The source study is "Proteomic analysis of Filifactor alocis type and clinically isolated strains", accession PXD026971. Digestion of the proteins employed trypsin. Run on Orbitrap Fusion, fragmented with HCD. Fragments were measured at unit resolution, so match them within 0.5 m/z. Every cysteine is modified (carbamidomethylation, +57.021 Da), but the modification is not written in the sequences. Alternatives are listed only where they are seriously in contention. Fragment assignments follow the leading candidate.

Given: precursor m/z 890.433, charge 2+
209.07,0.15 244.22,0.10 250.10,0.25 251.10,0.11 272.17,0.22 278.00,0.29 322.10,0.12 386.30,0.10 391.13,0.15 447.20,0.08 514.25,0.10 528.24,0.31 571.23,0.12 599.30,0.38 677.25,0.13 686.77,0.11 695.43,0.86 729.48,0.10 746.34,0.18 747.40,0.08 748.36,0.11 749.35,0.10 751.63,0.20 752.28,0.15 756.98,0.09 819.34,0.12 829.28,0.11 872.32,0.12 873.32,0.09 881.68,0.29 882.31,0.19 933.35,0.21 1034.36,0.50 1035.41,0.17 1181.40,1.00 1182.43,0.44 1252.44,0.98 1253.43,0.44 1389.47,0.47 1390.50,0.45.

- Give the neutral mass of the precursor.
  Take the m/z, subtract 1.00728, multiply what remains by 2, and you get 1778.851 Da.

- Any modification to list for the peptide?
  No, none.

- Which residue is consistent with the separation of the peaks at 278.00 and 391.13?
  Taking the difference yields 113.13, in agreement with leucine or isoleucine (L/I), residue mass 113.08.

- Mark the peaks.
  a2+ 250.10; y2+ 272.17; b2+ 278.00; y3+ 386.30; b3+ 391.13; y4+ 514.25; b4+ 528.24; a5+ 571.23; b5+ 599.30; y5+ 677.25; y12++ 695.43; b6+ 746.34; b6+ M+1 747.40; y6+ 748.36; y13++ 752.28; y7+ 819.34; b7-H2O+ 829.28; precursor-H2O++ 881.68; y8+ 933.35; y9+ 1034.36; y9+ M+1 1035.41; y10+ 1181.40; y10+ M+1 1182.43; y11+ 1252.44; y11+ M+1 1253.43; y12+ 1389.47; y12+ M+1 1390.50

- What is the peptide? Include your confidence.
  * NYIHAFTNAAYQNPR [confident]

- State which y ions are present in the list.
  y2, y3, y4, y5, y6, y7, y8, y9, y10, y11, y12 and y13.

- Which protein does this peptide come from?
  Glutaconyl-CoA decarboxylase subunit alpha (gcdA, D6GTN3), residues 549 to 563.